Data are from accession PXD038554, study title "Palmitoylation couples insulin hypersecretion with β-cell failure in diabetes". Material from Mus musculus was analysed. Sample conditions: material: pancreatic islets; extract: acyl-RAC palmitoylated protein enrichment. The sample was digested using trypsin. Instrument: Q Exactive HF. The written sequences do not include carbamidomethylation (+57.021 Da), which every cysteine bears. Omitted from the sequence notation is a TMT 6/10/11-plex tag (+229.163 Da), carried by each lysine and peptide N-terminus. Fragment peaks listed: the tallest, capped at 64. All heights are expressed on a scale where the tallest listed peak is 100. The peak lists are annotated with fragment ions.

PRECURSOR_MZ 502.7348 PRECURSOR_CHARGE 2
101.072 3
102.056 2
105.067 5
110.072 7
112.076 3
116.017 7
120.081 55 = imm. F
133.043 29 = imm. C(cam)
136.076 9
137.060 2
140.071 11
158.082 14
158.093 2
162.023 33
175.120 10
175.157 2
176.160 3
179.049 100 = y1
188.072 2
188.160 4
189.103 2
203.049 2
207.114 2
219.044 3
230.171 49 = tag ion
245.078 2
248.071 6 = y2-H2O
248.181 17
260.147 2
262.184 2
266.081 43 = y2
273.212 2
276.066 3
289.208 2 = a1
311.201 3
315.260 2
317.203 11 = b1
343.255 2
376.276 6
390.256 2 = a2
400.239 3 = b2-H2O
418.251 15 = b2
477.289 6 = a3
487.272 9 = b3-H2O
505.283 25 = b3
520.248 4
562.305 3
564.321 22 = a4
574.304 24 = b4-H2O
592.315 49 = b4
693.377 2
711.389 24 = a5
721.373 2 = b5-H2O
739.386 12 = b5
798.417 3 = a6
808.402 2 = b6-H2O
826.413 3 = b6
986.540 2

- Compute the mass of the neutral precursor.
  Neutral mass = 2 × (m/z − 1.00728) = 1003.455 Da.

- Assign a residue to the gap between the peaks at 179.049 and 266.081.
  For a gap of 87.032, the match is serine (S), with residue mass 87.032.

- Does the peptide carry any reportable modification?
  No modifications to list.

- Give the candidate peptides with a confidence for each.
  STSSFSC
Confidence: 0.99

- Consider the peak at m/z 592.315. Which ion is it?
  m/z 592.315 is due to b4, that is, the first 4 residues (STSS), charge 1+.

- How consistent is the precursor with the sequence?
  Calculation gives m/z 502.7315, hence an error of +6.7 ppm.